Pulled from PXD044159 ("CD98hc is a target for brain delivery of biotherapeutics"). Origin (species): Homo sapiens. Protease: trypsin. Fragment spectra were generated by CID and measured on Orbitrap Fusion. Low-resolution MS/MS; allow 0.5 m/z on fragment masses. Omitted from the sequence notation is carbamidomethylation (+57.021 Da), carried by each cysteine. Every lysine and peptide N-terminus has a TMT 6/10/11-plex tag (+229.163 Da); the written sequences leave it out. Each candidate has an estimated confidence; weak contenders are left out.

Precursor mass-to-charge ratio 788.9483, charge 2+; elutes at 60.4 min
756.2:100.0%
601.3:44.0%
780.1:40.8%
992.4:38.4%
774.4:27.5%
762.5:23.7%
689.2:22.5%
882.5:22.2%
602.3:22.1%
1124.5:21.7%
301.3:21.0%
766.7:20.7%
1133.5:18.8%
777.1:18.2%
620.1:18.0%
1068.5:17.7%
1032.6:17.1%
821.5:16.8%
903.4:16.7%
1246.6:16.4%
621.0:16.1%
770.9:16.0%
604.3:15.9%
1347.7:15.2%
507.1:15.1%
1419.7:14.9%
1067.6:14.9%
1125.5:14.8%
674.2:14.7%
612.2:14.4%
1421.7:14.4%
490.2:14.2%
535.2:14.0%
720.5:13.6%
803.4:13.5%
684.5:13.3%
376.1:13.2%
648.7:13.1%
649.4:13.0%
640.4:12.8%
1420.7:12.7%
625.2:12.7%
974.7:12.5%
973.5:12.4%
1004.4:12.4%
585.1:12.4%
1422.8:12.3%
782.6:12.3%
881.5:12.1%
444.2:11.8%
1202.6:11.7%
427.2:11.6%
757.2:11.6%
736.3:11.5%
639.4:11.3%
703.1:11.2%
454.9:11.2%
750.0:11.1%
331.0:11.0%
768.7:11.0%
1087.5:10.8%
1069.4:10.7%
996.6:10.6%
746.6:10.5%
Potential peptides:
1. TLTEEGINNK, 99%
Monoisotopic mass: 1575.8874 Da
Intensity explained: 22%
Backbone bonds with an ion: 8 of 9
Source protein: Cingulin-like protein 1 (CGNL1, Q0VF96)
Measured neutral mass: 1575.882 Da
Order not fixed by the main ion series: G6-I7
Peak identities:
y1	376.1
b2	444.2
y2	490.2
y3	604.3
b4	674.2
y5	774.4
parent-H2O^2+	780.1
b5	803.4
y6	903.4
b7	973.5
y7	1032.6
b8	1087.5
y8	1133.5
y9	1246.6